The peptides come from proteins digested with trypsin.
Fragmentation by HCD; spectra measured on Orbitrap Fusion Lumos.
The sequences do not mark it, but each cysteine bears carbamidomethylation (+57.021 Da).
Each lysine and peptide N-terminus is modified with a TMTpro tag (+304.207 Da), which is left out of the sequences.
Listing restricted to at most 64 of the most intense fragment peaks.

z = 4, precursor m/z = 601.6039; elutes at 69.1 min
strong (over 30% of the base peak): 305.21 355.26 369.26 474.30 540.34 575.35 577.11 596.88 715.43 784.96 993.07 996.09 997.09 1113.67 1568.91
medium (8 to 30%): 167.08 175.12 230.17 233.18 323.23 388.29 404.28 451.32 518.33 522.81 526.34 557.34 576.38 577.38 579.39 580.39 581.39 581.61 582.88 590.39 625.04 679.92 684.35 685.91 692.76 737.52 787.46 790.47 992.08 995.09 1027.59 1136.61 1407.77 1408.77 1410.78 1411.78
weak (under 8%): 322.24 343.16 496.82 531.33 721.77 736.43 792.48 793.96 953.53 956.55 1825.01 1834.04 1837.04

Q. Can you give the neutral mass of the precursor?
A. With 1.00728 as the proton mass, (m/z − 1.00728) × 4 = 2402.386 Da.

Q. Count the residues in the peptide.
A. Its length is 14 residues.

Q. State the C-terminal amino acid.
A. That is lysine (K).

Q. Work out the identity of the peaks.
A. 451.32 is y(1) +K, 474.30 is y(6)(2+), 737.52 is b(1) +K, 369.26 is b(1)(2+), 496.82 is b(4)(2+) +PTG, 540.34 is b(5)(2+) +S, 596.88 is b(6)(2+) +L, 590.39 is y(2)-NH3, 1113.67 is y(8)-H3PO4, 557.34 is y(8)-H3PO4(2+), 685.91 is y(11)-H3PO4(2+), 736.43 is y(12)-H3PO4(2+), 1568.91 is y(13)-H3PO4, 784.96 is y(13)-H3PO4(2+), 531.33 is b(5)-H2O(2+), 679.92 is b(8)-H3PO4(2+), 577.11 is precursor-H3PO4(4+), 343.16 is int(PTGS), 305.21 is whole tag

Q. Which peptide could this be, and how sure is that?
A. KPTGSLPS(+79.97)PSGVRK
Reliability: secure, 99%
Lower-ranked matches: -

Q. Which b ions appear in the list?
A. b1, b4, b5 and b6.

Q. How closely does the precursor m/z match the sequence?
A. Since the calculated m/z is 601.6040, the error works out to -0.1 ppm.